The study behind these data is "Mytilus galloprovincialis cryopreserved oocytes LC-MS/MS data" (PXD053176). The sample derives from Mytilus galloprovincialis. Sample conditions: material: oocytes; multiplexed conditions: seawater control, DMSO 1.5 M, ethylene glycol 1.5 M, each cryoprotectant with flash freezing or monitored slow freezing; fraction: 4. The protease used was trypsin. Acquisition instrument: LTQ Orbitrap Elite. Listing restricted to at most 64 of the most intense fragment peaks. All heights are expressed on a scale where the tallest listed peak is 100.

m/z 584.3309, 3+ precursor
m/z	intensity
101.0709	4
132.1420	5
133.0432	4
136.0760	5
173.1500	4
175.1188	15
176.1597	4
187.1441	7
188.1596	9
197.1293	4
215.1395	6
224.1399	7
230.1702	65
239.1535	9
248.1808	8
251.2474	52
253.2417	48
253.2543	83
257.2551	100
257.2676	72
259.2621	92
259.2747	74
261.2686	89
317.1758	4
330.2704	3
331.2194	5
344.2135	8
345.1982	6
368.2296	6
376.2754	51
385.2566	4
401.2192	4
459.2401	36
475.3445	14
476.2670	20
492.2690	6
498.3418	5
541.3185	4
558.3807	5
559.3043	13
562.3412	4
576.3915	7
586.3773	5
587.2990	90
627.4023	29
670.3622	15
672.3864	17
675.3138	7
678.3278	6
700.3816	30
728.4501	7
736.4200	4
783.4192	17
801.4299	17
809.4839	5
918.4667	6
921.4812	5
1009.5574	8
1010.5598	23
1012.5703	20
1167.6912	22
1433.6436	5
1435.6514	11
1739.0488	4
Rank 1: [TMT6plex]-NDQITLTC[Carbamidomethyl]TVK[TMT6plex]
Assignment confidence: 99%
Mods: a TMT 6/10/11-plex tag on the N-terminus, carbamidomethylation on C8 and a TMT 6/10/11-plex tag on K11 | Theoretical neutral mass: 1749.9701 Da | Error: +0.5 ppm | Explained intensity: 29% | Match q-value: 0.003 | Source protein: Ig-like domain-containing protein (MGAL_10B075943, A0A8B6EV46) | Protein positions: 46-56 | Species: Mytilus galloprovincialis
Identified fragments:
mz,ion
587.2990,b_3
230.1702,intact tag
376.2754,y_1
459.2401,b_2
700.3816,b_4
783.4192,b_5-H2O
801.4299,b_5
672.3864,a_4
475.3445,y_2
559.3043,a_3
344.2135,b_1
576.3915,y_3
558.3807,y_3-H2O
736.4200,y_4
133.0432,imm. C(cam)
101.0709,imm. Q